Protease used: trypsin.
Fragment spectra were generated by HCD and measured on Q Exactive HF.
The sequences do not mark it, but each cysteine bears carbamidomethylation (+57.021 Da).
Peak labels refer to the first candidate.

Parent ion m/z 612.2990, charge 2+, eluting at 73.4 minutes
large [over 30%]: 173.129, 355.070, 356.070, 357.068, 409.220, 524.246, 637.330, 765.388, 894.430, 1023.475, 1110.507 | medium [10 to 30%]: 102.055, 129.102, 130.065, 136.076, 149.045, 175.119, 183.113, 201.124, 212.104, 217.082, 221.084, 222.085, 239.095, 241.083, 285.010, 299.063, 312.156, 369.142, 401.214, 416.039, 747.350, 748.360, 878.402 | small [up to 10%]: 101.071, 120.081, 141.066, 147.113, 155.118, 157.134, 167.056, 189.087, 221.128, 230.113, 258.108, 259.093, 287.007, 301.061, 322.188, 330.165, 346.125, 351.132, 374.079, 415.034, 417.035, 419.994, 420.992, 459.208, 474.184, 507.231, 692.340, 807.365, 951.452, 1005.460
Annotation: no assignments
Top candidate: none found
Precursor neutral mass: 1222.583 Da